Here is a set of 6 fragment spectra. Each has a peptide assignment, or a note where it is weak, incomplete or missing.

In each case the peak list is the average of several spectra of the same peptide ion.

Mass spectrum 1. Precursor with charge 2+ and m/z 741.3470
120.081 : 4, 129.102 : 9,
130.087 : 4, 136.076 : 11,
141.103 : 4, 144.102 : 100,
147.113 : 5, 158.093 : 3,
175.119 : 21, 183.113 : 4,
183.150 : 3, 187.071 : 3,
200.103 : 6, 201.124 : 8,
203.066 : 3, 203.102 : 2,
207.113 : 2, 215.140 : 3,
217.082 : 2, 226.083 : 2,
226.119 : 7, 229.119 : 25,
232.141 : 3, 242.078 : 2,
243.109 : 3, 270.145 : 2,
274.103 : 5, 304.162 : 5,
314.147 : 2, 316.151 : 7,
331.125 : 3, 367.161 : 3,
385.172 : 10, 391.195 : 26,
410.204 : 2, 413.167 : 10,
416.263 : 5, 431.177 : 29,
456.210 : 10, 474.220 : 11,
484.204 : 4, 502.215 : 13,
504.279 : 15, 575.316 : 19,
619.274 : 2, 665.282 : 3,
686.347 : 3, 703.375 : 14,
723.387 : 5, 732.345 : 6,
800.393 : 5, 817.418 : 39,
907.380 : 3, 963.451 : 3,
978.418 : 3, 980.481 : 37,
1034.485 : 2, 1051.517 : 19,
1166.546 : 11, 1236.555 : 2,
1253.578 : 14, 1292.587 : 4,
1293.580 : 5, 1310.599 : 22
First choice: (+58.01)-IGSDAYNQALSER
Probability correct: 99%
Calculated mass: 1480.6794 Da; Matched intensity: 85%
Fragment annotation: 136.076: imm(Y), 144.102: a1, 158.093: y1-NH3, 175.119: y1, 187.071: int. DA, 200.103: int. QA, 201.124: a2, 203.066: int. SD, 217.082: int. SE, 229.119: b2, 243.109: int. NQ, 274.103: int. SDA, 304.162: y2, 314.147: int. NQA, 316.151: b3, 331.125: int. GSDA, 391.195: y3, 413.167: b4-H2O, 431.177: b4, 474.220: a5, 484.204: b5-H2O, 502.215: b5, 504.279: y4, 575.316: y5, 665.282: b6, 686.347: y6-NH3, 703.375: y6, 732.345: precursor-H2O++, 800.393: y7-NH3, 817.418: y7, 907.380: b8, 963.451: y8-NH3, 978.418: b9, 980.481: y8, 1034.485: y9-NH3, 1051.517: y9, 1166.546: y10, 1236.555: y11-NH3, 1253.578: y11, 1292.587: y12-H2O, 1293.580: y12-NH3, 1310.599: y12

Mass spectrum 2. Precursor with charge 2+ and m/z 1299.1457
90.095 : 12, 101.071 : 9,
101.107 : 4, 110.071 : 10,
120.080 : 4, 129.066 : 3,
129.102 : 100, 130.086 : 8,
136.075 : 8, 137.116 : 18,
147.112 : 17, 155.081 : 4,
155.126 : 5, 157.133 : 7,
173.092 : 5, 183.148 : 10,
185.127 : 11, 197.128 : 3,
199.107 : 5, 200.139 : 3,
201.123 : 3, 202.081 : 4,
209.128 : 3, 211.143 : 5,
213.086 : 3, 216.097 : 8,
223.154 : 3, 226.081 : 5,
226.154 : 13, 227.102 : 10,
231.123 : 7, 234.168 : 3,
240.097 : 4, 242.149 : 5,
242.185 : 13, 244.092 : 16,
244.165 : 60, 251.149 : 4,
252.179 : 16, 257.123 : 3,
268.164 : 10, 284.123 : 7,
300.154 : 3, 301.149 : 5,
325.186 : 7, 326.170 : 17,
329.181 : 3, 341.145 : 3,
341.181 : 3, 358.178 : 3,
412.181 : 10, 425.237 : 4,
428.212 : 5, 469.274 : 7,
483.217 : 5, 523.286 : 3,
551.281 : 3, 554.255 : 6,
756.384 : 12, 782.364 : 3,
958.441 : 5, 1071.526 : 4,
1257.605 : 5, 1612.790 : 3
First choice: AINEQPLNLGQGIWLSDSAEGN(+0.98)LR(+0.98)
Probability correct: 10%
Competing matches: AINEQ(+0.98)PLN(+0.98)LGQGIWLSDSAEGNLR - 5%; AINEQPLN(+0.98)LGQGIWLSDSAEGNLR(+0.98) - 5%; AINEQ(+0.98)PLNLGQGIWLSDSAEGNLR(+0.98) - 5%
The fragments leave the site open.
Fragment annotation (top candidate): 101.071: imm(Q), 157.133: a2, 185.127: b2, 428.212: b4

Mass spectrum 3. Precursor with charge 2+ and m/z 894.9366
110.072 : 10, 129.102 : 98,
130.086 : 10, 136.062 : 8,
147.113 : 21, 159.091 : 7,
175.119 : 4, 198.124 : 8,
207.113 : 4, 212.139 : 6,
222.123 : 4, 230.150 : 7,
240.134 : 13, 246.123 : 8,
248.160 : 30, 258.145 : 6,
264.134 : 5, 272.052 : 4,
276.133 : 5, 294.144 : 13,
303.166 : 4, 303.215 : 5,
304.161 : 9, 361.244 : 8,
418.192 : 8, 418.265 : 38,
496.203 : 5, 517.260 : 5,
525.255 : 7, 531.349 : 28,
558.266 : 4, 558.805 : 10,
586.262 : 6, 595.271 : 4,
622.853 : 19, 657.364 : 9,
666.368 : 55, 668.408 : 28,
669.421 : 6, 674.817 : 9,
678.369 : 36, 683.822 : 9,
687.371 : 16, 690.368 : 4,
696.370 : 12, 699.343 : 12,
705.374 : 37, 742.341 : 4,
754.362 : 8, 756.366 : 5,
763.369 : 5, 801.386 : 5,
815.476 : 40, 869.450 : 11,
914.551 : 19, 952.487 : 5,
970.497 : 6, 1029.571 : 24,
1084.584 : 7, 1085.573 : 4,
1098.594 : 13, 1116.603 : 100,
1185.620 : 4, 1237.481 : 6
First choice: M(+15.99)YM(+15.99)SKSDVFHLGLTK
Probability correct: 99%
Calculated mass: 1787.8586 Da; Matched intensity: 63%
Fragment annotation: 110.072: imm(H), 129.102: y1-H2O, 130.086: y1-NH3, 147.113: y1, 230.150: y2-H2O, 248.160: y2, 303.166: int. SKS, 361.244: y3, 418.192: int. SKSD, 418.265: y4, 531.349: y5, 558.805: y10++, 622.853: y11++, 657.364: y12-H2O++, 666.368: y12++, 668.408: y6, 669.421: y6 isotope, 815.476: y7, 914.551: y8, 1029.571: y9, 1098.594: y10-H2O, 1116.603: y10

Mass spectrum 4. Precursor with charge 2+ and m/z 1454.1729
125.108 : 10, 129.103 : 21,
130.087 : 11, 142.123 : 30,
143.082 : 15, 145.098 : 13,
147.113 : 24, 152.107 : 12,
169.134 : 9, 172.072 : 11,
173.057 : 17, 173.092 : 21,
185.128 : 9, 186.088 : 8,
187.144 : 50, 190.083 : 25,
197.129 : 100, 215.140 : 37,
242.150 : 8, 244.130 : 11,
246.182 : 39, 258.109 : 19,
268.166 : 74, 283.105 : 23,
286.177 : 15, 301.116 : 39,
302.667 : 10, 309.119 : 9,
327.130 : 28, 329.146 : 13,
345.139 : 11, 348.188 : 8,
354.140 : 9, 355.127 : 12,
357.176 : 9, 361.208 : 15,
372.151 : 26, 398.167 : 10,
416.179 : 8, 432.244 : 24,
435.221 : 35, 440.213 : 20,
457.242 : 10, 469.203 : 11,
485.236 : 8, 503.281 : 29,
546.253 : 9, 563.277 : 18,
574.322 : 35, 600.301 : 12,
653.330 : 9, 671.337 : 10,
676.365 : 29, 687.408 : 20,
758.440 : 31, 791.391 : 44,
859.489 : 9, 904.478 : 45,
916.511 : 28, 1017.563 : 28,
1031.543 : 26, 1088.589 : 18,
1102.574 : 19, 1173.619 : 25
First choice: IAM(+15.99)ASAEDAGDSDNRNGQALLDLQSNSK
Probability correct: 90%
Calculated mass: 2906.3312 Da; Matched intensity: 28%
Fragment annotation: 129.103: y1-H2O, 130.087: y1-NH3, 147.113: y1, 185.128: b2, 268.166: b3-CH4SO, 348.188: y3, 357.176: int. DLQ, 435.221: y4, 546.253: y5-NH3, 563.277: y5, 676.365: y6, 791.391: y7, 904.478: y8, 1017.563: y9, 1088.589: y10

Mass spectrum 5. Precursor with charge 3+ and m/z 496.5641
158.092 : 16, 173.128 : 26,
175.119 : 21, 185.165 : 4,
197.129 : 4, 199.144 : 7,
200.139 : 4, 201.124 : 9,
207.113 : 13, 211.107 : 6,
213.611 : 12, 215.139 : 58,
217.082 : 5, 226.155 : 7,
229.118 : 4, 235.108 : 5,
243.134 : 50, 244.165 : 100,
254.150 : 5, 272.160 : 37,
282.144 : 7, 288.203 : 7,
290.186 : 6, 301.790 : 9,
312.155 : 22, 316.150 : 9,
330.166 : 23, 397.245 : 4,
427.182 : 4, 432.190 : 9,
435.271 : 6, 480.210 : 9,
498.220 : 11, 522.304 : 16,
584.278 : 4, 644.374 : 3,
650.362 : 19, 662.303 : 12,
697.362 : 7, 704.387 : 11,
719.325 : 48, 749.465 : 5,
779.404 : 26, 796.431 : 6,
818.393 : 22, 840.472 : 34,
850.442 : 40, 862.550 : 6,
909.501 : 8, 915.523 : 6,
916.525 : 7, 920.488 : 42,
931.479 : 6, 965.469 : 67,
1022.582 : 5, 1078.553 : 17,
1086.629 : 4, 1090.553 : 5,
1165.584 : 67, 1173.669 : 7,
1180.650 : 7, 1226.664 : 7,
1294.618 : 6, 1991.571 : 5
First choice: LES(+79.97)LDAEQSFIR
Probability correct: 99%
Calculated mass: 1486.6705 Da; Matched intensity: 35%; Taxon: Escherichia coli
Fragment annotation: 158.092: y1-NH3, 175.119: y1, 215.139: a2, 243.134: b2, 288.203: y2, 312.155: b3-H3PO4, 435.271: y3, 522.304: y4, 650.362: y5, 779.404: y6, 850.442: y7, 965.469: y8, 1078.553: y9

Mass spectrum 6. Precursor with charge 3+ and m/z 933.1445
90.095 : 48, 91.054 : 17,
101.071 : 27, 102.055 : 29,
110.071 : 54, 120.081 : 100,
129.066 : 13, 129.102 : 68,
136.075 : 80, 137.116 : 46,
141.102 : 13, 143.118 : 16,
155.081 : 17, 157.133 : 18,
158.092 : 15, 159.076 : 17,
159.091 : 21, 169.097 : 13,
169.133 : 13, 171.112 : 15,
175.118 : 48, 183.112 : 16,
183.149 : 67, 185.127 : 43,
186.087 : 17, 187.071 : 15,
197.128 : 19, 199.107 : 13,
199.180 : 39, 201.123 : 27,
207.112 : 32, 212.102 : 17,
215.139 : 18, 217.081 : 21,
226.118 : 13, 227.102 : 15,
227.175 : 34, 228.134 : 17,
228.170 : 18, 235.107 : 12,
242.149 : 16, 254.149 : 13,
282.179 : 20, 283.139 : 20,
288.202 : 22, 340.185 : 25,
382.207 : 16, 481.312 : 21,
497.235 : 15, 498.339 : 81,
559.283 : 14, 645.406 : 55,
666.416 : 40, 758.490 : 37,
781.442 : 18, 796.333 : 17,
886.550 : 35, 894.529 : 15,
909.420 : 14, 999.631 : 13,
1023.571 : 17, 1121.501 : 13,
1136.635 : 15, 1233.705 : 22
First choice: GALATGMENSLQSAVRDQVHSNTRVR
Probability correct: 15%
Competing matches: AQCLAH(+57.02)DLPDPLEPLEID(+57.02)GTLLPR(+57.02) - 15%; AQCLAH(+57.02)DLPDPLEPLE(+57.02)IDGTLLPR(+57.02) - 15%; AQCLAH(+57.02)DLPDPLE(+57.02)PLEIDGTLLPR(+57.02) - 10%
Fragment annotation (top candidate): 101.071: a2, 102.055: imm(E), 110.071: imm(H), 129.066: b2, 158.092: y1-NH3, 175.118: y1, 242.149: b3

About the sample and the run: Sample organism: Escherichia coli. The method of fragmentation was HCD.